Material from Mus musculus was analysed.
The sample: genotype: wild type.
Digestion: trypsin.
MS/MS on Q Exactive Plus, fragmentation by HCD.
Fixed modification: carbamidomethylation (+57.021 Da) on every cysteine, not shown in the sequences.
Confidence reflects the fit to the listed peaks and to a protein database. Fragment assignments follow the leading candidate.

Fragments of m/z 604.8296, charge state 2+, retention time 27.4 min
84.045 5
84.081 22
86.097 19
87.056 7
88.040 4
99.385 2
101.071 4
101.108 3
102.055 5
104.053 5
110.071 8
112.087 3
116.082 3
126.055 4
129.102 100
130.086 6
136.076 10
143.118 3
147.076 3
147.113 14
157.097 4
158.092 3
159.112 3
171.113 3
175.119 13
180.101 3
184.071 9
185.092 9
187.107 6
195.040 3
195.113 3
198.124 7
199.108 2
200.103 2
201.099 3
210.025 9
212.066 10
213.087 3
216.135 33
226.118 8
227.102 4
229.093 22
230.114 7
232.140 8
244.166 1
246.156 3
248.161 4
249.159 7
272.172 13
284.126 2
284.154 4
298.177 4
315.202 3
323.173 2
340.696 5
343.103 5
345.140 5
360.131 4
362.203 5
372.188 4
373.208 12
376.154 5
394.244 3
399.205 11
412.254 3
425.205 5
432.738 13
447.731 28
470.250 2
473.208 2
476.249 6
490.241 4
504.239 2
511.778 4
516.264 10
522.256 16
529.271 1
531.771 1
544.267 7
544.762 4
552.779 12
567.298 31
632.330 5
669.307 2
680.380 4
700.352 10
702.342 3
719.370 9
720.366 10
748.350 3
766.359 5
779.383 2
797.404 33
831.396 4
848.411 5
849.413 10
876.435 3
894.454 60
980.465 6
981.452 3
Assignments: 147.11 -> y1, 373.21 -> y3, 700.35 -> y6, 797.40 -> y7, 399.21 -> y7 2+, 894.45 -> y8, 447.73 -> y8 2+, 511.78 -> y9 2+, 187.11 -> b2, 315.20 -> b3, 412.25 -> b4, 531.77 -> b10 2+, 129.10 -> y1-H2O, 130.09 -> y1-NH3, 298.18 -> b3-NH3, 394.24 -> b4-H2O, 159.11 -> a2, 425.21 -> int(PPTE), 522.26 -> int(PPPTE), 84.05 -> immonium E-H2O, 84.08 -> immonium K-NH3, 101.11 -> immonium K, 102.06 -> immonium E
Suggested sequence: VSKPPPTEPEK
How sure: 99%
Mods: none
Calculated mass: 1207.6449 Da
Mass error: -0.2 ppm
Matched intensity: 43%
Cleavages seen: 6 of 10
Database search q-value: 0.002
Organism: Mus musculus